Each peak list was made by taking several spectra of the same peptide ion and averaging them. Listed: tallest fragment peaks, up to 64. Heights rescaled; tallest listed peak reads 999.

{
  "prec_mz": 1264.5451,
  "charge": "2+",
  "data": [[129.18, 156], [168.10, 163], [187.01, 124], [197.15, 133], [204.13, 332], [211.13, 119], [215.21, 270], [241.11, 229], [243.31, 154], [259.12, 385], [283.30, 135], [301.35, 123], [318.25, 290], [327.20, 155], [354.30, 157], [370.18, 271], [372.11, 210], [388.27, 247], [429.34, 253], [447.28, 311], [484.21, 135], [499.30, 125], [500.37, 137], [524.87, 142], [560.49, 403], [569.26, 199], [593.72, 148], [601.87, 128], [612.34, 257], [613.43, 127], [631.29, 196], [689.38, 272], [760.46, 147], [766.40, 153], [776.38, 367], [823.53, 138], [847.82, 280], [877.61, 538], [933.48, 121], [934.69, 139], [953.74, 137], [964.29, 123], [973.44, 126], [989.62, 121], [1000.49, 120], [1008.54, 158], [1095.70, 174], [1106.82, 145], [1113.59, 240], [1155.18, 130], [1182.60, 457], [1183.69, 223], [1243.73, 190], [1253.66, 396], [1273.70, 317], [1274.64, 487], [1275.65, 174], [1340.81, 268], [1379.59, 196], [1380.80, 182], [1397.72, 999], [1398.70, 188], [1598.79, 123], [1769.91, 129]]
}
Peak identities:
ion	m/z
y2	204.13
y3	318.25
y4	447.28
y5	560.49
y6	689.38
y7	776.38
y8	877.61
y9	1008.54
y10	1095.70
y11	1182.60
y12	1253.66
y13	1340.81
y14	1397.72
y18	1769.91
b2	243.31
b3	372.11
y1-H2O	129.18
y4-H2O	429.34
y14-H2O	1379.59
b3-H2O	354.30
b5-H2O	612.34
b9-H2O	1000.49
b10-H2O	1113.59
a2	215.21
b5-H2O M+1	613.43
y11 M+1	1183.69
y14 M+1	1398.70
Plausible peptides:
* ELEEEEGDSLGSASSMTSEIENGK [almost certain, 99%]
Formula: C100H162N26O48S
Theoretical neutral mass: 2527.0756 Da
Intensity explained: 54%
Residues the ladder does not order: E1-L2, G7-L10, G23-K24

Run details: Sample organism: Zea mays. MS/MS fragmentation: HCD. Fragment tolerance: 0.5 m/z.